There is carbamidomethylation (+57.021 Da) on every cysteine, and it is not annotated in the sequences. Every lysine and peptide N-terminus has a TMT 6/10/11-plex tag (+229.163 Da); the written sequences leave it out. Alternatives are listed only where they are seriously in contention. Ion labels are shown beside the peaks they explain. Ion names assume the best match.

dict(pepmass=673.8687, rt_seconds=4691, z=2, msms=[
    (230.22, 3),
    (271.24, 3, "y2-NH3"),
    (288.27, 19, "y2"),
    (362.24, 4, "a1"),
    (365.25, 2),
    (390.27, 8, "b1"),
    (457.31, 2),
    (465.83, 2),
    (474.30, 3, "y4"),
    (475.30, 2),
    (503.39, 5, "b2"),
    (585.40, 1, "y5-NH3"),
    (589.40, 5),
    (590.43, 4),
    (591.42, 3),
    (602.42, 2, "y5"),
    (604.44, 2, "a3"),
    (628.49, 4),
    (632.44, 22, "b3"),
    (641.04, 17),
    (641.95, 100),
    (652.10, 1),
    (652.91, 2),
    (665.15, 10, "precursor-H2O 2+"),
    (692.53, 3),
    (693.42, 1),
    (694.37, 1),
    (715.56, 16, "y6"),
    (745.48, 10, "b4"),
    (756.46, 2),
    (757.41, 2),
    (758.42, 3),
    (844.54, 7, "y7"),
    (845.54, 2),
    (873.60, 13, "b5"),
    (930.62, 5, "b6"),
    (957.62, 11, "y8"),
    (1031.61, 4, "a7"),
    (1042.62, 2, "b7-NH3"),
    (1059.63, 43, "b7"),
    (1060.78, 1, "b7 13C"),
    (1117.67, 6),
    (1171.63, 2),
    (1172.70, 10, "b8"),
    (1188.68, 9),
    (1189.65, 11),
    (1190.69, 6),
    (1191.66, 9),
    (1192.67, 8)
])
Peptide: CLELQGELR
Match probability: 99%
Mods: only the fixed ones | Molecular formula: C54[13C]4H100N15[15N]O18S | Theoretical neutral mass: 1345.7227 Da | Intensity explained: 49% | Bonds covered: 8 of 8 | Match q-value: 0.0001 | Protein match: Rho GTPase-activating protein 4 (ARHGAP4, P98171) | Residues: 34-42 | Neutral mass: 1345.723 Da | Order not fixed by the main ion series: none

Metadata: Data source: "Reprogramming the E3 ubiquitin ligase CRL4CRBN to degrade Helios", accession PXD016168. The sample comes from Homo sapiens. Sample details: run type: fraction series; strain: Jurkat; material: cells; health: T-cell acute lymphoblastic leukemia cell line; time: 4 hours; tmt channels: vehicle (DMSO) x3, ALV1 1 µM, ALV2 1 µM; fraction: 21. Peptides were generated by digestion with trypsin. Acquisition: CID on Orbitrap Fusion Lumos. MS2 resolution: low (0.5 m/z tolerance).